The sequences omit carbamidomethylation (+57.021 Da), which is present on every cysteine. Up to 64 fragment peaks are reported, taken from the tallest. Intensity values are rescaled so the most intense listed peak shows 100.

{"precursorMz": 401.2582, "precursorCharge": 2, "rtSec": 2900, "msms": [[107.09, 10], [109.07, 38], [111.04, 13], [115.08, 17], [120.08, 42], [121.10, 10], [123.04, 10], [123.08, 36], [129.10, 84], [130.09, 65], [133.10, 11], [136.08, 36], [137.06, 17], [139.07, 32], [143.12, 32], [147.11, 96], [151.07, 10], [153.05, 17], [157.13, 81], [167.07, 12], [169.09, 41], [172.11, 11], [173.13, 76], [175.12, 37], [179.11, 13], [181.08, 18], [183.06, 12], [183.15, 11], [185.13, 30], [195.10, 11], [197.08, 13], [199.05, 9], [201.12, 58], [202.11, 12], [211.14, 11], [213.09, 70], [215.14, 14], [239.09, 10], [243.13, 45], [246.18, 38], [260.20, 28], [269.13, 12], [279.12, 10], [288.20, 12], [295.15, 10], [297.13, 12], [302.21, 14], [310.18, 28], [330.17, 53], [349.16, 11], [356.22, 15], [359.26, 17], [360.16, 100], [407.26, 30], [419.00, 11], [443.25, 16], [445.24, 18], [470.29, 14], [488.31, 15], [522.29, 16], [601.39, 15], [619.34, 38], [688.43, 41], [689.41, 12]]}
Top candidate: LSIEIVK
Chance of being right: 99%
PTMs: none
Precursor mass error: +1.4 ppm
Intensity explained: 34%
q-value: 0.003
Protein: Insulysin (PHATRDRAFT_18335, B7FT30)
Observed mass: 800.502 Da
Residues the ladder does not order: none
Annotated peaks:
y(1)-H2O	129.10
y(1)-NH3	130.09
y(1)	147.11
a(2)	173.13
b(2)	201.12
y(2)	246.18
internal SIE	330.17
internal IEI	356.22
y(3)	359.26
b(4)	443.25
y(4)-H2O	470.29
y(4)	488.31
y(5)	601.39
y(6)	688.43

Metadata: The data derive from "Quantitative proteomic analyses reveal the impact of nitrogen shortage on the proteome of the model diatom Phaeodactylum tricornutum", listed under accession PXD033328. Organism: Phaeodactylum tricornutum. Proteins were subjected to digestion with trypsin. Measured on Q Exactive HF (HCD).